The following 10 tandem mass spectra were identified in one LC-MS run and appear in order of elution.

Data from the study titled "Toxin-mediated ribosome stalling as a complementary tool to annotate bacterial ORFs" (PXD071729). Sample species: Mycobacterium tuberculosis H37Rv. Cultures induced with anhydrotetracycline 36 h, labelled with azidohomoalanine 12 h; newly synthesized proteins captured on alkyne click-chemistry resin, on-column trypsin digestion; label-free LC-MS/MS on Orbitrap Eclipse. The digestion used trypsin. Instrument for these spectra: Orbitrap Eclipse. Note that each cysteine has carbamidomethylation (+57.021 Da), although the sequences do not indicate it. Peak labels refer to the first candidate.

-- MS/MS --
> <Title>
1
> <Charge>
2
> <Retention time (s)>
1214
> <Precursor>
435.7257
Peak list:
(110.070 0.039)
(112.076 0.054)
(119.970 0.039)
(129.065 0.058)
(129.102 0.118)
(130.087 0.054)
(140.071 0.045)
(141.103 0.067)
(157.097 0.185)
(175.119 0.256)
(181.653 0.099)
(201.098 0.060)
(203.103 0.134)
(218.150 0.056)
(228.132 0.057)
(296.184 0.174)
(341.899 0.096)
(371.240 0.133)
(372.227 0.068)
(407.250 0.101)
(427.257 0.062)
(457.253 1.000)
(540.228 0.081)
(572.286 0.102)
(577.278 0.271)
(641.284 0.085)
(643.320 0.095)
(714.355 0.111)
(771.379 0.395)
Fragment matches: 129.065 int(GA); 129.102 a2; 157.097 b2; 175.119 y1; 228.132 b3; 457.253 y4; 572.286 y5; 643.320 y6; 714.355 y7; 771.379 y8
Potential peptides:
- VGAADPNAR - 0.99
Calculated monoisotopic mass: 869.4355 Da; Residues the ladder does not order: P6-A8

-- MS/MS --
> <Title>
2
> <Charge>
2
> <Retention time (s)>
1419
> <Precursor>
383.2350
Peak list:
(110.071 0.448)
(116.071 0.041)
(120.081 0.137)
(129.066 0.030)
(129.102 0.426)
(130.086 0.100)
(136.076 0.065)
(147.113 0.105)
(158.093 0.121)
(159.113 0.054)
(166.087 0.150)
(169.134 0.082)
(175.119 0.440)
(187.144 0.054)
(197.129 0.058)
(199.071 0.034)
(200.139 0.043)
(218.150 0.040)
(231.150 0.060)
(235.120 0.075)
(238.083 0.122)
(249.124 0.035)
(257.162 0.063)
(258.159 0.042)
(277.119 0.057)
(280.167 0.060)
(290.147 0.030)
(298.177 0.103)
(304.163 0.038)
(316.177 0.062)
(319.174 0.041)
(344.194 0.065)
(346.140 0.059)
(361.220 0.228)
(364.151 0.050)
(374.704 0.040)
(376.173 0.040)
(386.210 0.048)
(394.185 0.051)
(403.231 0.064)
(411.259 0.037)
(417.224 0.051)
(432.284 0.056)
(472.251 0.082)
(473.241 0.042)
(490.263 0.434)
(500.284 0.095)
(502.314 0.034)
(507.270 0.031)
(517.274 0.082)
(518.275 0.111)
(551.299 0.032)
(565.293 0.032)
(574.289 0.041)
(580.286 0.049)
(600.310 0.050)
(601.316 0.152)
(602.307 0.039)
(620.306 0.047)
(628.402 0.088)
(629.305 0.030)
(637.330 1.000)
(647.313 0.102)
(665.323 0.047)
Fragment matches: 110.071 imm. H; 129.102 y1-H2O; 130.086 y1-NH3; 147.113 y1; 200.139 y2-H2O; 218.150 y2; 235.120 b2; 316.177 b3-H2O; 417.224 b4-H2O; 432.284 y4; 628.402 y6
Potential peptides:
- HPVTLAK - 0.99
Calculated monoisotopic mass: 764.4545 Da; Residues the ladder does not order: T4-L5

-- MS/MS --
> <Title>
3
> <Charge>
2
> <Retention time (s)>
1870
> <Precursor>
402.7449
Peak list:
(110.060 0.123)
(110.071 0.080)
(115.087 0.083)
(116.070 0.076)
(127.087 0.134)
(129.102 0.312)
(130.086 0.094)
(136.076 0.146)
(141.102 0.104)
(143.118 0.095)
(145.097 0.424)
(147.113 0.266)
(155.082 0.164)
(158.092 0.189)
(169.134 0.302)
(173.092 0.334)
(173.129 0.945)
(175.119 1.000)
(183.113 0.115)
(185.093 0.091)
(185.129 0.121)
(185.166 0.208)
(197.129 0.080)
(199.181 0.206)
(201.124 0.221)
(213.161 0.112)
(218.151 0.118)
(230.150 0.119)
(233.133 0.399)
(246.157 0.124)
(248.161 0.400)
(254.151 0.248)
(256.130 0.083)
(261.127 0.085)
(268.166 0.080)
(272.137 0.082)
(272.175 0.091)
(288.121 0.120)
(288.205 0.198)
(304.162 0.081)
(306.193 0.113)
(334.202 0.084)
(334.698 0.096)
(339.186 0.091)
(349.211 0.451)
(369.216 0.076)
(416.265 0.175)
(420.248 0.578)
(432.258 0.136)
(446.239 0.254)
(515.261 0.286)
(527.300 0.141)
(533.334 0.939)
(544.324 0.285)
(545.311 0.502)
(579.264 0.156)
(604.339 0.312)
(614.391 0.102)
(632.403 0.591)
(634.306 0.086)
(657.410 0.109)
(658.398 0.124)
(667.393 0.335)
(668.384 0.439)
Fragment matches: 129.102 y1-H2O; 130.086 y1-NH3; 145.097 a2; 147.113 y1; 155.082 b2-H2O; 173.092 b2; 230.150 y2-H2O; 248.161 y2; 254.151 b3-H2O; 349.211 y3; 420.248 y4; 533.334 y5; 614.391 y6-H2O; 632.403 y6
Potential peptides:
- ATVLATTK - 0.99
Calculated monoisotopic mass: 803.4753 Da; Residues the ladder does not order: A1-T2

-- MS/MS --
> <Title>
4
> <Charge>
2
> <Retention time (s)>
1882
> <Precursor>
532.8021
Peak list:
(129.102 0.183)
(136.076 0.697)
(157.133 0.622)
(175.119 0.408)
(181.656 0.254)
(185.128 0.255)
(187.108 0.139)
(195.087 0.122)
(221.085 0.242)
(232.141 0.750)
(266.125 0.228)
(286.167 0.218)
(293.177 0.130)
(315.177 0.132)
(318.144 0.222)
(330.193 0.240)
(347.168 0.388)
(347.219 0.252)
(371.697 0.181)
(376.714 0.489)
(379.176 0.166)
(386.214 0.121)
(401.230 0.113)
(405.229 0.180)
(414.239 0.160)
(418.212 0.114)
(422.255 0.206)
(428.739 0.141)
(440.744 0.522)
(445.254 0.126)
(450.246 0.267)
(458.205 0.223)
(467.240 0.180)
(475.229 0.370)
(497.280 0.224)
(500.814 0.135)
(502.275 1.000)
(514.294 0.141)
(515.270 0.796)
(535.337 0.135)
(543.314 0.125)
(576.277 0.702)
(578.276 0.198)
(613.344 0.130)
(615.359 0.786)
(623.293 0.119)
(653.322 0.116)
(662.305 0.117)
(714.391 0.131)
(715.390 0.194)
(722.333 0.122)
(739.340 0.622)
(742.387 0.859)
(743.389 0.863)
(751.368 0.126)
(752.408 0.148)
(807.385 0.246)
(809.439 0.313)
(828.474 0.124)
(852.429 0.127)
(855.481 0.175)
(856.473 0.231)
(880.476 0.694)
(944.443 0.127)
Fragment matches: 157.133 a2; 175.119 y1; 185.128 b2; 266.125 int(AGH); 376.714 y7²⁺; 401.230 b9-H2O²⁺; 405.229 y8²⁺; 422.255 a5; 440.744 y9²⁺; 445.254 y4; 450.246 b5; 497.280 y10²⁺; 502.275 y5; 615.359 y6; 752.408 y7; 809.439 y8; 880.476 y9
Potential peptides:
- AIAGHIGAQAR - 0.99
Calculated monoisotopic mass: 1063.5887 Da; Residues the ladder does not order: A8-A10

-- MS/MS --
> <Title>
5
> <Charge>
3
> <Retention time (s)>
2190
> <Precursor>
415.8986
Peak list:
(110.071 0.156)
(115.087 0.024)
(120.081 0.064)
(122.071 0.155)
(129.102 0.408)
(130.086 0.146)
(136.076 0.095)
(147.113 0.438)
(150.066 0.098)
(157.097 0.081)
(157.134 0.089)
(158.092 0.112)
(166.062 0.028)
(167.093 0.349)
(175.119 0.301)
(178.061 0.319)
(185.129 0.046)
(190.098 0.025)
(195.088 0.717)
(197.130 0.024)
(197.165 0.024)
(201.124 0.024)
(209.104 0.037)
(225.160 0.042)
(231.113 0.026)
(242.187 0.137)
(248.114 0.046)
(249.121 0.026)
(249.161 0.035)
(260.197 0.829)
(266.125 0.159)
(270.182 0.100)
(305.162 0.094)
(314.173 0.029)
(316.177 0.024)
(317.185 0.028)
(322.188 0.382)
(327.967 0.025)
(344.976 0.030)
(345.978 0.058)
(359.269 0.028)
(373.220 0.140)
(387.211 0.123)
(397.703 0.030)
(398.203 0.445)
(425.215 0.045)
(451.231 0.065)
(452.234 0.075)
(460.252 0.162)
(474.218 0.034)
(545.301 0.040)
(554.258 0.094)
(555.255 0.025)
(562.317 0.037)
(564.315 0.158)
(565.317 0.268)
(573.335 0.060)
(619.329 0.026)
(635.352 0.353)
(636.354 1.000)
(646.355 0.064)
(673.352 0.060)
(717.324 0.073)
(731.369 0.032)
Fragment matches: 158.092 y1-NH3; 175.119 y1; 317.185 b3; 373.220 y3; 460.252 y4; 573.335 y5; 673.352 b6
Potential peptides:
- KSTVEQLSPTR - 0.90
Calculated monoisotopic mass: 1244.6725 Da; Residues the ladder does not order: K1-T3, V4-Q6, P9-T10

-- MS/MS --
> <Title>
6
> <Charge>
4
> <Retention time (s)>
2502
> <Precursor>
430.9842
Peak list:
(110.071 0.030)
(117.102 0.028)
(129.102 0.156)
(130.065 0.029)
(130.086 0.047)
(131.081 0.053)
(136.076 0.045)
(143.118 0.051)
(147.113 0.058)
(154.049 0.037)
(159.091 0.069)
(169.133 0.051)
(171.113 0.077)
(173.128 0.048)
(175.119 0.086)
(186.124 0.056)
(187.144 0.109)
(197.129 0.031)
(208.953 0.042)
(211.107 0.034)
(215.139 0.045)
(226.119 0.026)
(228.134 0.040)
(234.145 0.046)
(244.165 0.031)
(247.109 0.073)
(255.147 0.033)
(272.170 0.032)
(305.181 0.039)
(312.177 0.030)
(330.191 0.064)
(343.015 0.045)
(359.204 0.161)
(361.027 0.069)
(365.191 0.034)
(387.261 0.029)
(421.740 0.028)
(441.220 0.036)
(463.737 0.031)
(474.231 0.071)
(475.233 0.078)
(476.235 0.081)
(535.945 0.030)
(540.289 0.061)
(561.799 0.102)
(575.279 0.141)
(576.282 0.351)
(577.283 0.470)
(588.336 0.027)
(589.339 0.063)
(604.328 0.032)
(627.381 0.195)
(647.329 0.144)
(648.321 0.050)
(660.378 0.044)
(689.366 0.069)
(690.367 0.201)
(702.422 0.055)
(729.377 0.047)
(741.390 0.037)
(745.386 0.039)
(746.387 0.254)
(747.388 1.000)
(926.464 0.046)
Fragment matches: 110.071 imm. H; 129.102 y1-H2O; 130.086 y1-NH3; 147.113 y1; 159.091 imm. W; 211.107 b2-NH3; 228.134 b2; 234.145 y2; 305.181 y3; 463.737 y9²⁺; 561.799 y11²⁺; 604.328 y6; 741.390 y7; 747.388 y14²⁺; 926.464 y9
Potential peptides:
- VQWGKPVGQHEAVASK - 0.99
Calculated monoisotopic mass: 1719.9057 Da; Residues the ladder does not order: V1-Q2, W3-K5, P6-V7, G8-Q9, E11-V13

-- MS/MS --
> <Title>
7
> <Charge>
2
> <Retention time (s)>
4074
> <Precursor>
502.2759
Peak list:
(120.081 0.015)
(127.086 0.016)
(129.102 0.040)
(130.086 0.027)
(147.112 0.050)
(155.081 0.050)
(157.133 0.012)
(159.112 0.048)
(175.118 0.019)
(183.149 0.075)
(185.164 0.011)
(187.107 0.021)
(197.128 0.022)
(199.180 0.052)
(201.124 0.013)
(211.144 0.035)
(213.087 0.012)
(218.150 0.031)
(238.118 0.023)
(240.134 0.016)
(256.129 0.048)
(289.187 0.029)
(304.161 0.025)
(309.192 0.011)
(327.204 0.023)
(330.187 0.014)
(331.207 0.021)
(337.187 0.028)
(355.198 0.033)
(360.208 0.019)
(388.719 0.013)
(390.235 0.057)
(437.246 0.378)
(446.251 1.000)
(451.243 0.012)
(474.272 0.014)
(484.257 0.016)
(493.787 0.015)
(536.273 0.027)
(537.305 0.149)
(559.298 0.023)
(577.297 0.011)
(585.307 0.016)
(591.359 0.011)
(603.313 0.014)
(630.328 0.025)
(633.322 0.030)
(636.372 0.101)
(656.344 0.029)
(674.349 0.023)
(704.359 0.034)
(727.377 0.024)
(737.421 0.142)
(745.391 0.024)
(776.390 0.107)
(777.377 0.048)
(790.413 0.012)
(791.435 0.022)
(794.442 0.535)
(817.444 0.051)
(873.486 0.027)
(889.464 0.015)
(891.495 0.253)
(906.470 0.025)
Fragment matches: 159.112 a2; 175.118 y1; 187.107 b2; 304.161 y2; 633.322 y5; 704.359 y6; 817.444 y7
Potential peptides:
- SVLATLDER - 0.90
Calculated monoisotopic mass: 1002.5346 Da; Residues the ladder does not order: S1-V2, T5-D7
Likely co-fragmented peptide: LPGTVFTAAK, 2+, precursor 502.79. Ions: 147.112 y1; 211.144 b2; 218.150 y2; 289.187 y3; 390.235 y4; 537.305 y5; 636.372 y6; 737.421 y7; 794.442 y8; 891.495 y9

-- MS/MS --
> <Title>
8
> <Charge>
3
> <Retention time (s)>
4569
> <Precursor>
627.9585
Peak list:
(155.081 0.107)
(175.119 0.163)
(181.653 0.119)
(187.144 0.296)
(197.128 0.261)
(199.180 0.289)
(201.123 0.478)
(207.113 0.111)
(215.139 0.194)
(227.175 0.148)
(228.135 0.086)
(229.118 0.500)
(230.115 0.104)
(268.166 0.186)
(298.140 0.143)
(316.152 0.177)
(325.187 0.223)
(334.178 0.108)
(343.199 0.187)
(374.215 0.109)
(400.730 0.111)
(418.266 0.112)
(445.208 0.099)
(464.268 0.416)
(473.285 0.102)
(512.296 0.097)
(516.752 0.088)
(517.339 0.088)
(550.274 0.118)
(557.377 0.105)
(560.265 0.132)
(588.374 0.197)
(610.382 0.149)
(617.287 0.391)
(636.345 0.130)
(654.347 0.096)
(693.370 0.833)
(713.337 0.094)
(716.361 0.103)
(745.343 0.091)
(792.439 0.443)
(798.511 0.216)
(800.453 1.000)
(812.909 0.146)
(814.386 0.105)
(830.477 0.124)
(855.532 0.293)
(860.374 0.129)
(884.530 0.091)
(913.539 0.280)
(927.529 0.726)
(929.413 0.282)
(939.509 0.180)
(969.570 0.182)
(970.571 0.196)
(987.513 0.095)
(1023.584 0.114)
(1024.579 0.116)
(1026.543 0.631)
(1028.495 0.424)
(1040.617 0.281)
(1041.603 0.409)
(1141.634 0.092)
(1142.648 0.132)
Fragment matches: 175.119 y1; 334.178 b3; 560.265 y5; 617.287 y6; 745.343 y7; 860.374 y8
Potential peptides:
- YGLVACASSLDQGGPCAR - 0.90
Calculated monoisotopic mass: 1880.8509 Da; Residues the ladder does not order: Y1-L3, V4-L10, G14-A17
Likely co-fragmented peptide: VESFVGYVAQR, 2+, precursor 627.83. Ions: 229.118 b2; 316.152 b3; 374.215 y3; 473.285 y4; 693.370 y6; 792.439 y7; 939.509 y8; 1026.543 y9

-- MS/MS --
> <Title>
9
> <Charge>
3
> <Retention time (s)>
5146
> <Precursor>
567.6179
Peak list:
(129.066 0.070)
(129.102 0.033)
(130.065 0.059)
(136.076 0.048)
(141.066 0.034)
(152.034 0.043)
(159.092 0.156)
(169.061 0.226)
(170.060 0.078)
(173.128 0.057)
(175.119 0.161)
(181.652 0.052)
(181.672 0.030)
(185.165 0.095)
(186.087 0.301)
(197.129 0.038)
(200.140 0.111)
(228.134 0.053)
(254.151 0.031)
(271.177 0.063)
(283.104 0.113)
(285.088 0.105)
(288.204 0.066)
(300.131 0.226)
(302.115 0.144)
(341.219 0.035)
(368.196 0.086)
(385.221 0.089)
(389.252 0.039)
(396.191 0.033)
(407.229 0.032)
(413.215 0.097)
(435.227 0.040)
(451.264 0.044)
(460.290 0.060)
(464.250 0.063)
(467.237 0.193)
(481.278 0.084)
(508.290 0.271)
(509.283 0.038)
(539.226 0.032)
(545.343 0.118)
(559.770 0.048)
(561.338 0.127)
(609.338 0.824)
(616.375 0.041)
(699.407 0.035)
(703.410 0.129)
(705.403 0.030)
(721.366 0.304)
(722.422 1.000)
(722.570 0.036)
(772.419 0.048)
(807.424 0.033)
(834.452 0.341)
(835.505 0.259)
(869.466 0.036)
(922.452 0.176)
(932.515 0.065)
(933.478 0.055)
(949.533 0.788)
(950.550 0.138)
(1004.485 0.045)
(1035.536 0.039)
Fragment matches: 175.119 y1; 271.177 y2-NH3; 288.204 y2; 539.226 b5; 545.343 y5; 616.375 y6; 703.410 y7
Potential peptides:
- SNEHAISCVSAGSILR - 0.90
Calculated monoisotopic mass: 1699.8312 Da; Residues the ladder does not order: S1-A5, I6-V9, G12-I14
Likely co-fragmented peptide: GQNLLTGYIR, 2+, precursor 567.82. Ions: 186.087 b2; 300.131 b3; 413.215 b4; 451.264 y3; 508.290 y4; 609.338 y5; 722.422 y6; 835.505 y7

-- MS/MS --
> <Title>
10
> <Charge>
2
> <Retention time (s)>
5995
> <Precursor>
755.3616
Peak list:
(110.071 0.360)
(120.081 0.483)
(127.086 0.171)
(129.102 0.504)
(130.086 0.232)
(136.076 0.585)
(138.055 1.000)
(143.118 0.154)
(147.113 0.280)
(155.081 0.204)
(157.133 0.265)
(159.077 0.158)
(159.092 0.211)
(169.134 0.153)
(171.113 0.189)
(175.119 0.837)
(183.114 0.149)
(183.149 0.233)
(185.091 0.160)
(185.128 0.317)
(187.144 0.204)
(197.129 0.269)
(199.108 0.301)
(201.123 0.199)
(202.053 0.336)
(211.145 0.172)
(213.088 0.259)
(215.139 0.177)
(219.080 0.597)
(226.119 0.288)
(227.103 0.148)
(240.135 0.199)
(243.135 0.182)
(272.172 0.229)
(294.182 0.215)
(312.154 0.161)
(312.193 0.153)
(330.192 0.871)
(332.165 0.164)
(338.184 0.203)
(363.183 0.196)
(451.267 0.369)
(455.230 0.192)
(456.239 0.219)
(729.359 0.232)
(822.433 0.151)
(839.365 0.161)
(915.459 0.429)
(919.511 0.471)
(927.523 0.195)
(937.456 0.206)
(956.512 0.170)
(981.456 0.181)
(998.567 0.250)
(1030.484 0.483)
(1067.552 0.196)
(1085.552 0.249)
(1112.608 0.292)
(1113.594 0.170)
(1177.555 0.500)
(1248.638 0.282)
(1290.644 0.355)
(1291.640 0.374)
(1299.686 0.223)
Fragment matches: 120.081 imm. F; 136.076 imm. Y; 155.081 b2-CH4SO; 175.119 y1; 219.080 b2; 332.165 b3; 338.184 y2; 451.267 y3; 729.359 y5; 915.459 y7; 1030.484 y8; 1177.555 y9; 1290.644 y10; 1291.640 y10 isotope
Potential peptides:
- AM[+15.9949]IFDSVYDIYR at M+1 - 0.90
Calculated monoisotopic mass: 1507.7017 Da; Residues the ladder does not order: A1-M2, S6-V7, Y8-D9